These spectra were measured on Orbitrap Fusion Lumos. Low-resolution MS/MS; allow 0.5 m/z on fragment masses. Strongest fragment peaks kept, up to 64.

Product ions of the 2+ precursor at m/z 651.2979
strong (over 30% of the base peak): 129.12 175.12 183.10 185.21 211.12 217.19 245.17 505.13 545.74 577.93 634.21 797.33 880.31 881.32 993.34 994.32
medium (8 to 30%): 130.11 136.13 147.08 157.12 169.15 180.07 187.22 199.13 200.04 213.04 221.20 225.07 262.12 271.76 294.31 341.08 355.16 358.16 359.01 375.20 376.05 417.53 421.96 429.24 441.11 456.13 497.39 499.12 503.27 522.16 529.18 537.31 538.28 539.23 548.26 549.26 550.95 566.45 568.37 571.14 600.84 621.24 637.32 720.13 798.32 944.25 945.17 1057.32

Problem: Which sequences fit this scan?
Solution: FPLM[Oxidation]YEENSR
Confidence: 99%
Next best: none

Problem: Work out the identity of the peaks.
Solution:
175.12  y1 +R
262.12  y2 +S
634.21  y5 +EEN
797.33  y6 +Y
944.25  y7 +M[Oxidation]
1057.32  y8 +L
529.18  y8^2
577.93  y9^2 +P
245.17  b2 +FP
358.16  b3 +L
157.12  y1-H2O
217.19  a2
505.13  y4 or b4
136.13  imm Y
798.32  y6+i
945.17  y7+i

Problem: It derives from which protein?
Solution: Secretogranin-2 (Scg2, P10362), residues 168 to 177.

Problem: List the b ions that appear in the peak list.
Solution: b2 and b3.

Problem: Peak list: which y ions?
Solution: y1, y2, y5, y6, y7, y8 and y9.